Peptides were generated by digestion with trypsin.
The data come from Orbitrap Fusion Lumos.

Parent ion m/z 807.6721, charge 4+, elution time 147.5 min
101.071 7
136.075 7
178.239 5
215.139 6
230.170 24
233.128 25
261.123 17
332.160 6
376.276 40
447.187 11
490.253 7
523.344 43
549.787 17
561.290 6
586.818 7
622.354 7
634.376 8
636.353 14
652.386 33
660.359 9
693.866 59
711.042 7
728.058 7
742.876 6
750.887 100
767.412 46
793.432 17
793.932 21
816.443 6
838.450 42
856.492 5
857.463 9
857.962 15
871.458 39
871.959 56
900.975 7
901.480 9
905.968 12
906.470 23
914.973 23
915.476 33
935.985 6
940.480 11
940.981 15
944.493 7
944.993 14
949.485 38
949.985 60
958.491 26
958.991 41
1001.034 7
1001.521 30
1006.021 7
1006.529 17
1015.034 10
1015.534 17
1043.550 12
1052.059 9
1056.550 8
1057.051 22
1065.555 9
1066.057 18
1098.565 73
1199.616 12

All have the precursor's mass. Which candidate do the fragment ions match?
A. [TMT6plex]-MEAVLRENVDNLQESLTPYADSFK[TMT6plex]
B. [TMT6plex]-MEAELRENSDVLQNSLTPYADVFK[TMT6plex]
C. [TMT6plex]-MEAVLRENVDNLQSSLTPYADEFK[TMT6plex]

C
Count the b and y ions that match: 12 for A, 4 for B and 21 for C.

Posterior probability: 99%
Annotated peaks: 376.276 is y1, 523.344 is y2, 652.386 is y3, 767.412 is y4, 838.450 is y5, 1001.521 is y6, 1098.565 is y7, 549.787 is y7++, 1199.616 is y8, 490.253 is b2, 561.290 is b3, 660.359 is b4, 586.818 is b8++, 636.353 is b9++, 693.866 is b10++, 750.887 is b11++, 871.458 is b13++, 914.973 is b14++, 958.491 is b15++, 1015.034 is b16++, 1065.555 is b17++, 634.376 is y3-H2O, 905.968 is b14-H2O++, 949.485 is b15-H2O++, 949.985 is b15-NH3++, 1006.021 is b16-H2O++, 1006.529 is b16-NH3++, 1056.550 is b17-H2O++, 1057.051 is b17-NH3++, 215.139 is internal LT, 233.128 is internal PY-CO, 261.123 is internal PY, 332.160 is internal PYA, 447.187 is internal PYAD, 101.071 is imm(Q), 136.075 is imm(Y), 230.170 is whole tag, 871.959 is b13++ isotope, 906.470 is b14-H2O++ isotope, 915.476 is b14++ isotope, 958.991 is b15++ isotope, 1015.534 is b16++ isotope, 1066.057 is b17++ isotope